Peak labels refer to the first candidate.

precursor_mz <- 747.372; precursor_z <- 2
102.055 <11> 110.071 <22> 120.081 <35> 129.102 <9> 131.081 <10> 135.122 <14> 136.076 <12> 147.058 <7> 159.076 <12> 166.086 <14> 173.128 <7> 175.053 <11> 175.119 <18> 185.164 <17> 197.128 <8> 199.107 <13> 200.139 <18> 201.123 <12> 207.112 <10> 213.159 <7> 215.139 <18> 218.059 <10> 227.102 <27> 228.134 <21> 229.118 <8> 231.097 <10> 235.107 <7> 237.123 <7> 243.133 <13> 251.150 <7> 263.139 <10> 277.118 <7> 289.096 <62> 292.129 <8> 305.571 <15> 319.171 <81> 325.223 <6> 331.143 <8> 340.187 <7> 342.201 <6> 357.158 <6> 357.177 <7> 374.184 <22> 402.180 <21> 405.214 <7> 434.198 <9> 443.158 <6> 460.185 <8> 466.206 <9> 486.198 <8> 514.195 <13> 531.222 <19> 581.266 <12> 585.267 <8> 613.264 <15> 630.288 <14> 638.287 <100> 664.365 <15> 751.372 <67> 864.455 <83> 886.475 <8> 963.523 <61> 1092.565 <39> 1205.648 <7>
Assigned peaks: 175.12 -> y1, 319.17 -> y3, 434.20 -> y4, 581.27 -> y5, 638.29 -> y6, 751.37 -> y7, 864.46 -> y8, 963.52 -> y9, 1092.57 -> y10, 1205.65 -> y11, 175.05 -> b2, 289.10 -> b3, 402.18 -> b4, 531.22 -> b5, 630.29 -> b6, 514.20 -> b5-17, 613.26 -> b6-17, 147.06 -> a2, 374.18 -> a4, 185.16 -> int. VI-28, 200.14 -> int. NL-28, 201.12 -> int. EV-28, 213.16 -> int. VI, 215.14 -> int. LE-28, 218.06 -> int. CN, 228.13 -> int. NL, 229.12 -> int. EV, 243.13 -> int. LE, 331.14 -> int. CNL, 342.20 -> int. LEV, 357.18 -> int. NLE, 460.19 -> int. CNLE, 102.06 -> imm(E), 120.08 -> imm(F)
ID: ACNLEVILGFDGSR (99%)
PTMs: none
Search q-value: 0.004
Protein match: Collagen alpha-3(VI) chain (Col6a3, E9PWQ3)
Order not fixed by the main ion series: A1-C2, G12-S13

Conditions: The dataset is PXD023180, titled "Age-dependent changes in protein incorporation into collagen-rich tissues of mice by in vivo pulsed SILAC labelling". Taxonomy: Mus musculus. Experimental condition: treatment: pulsed SILAC heavy lysine diet. The protease used was trypsin. Method used for fragmentation: HCD.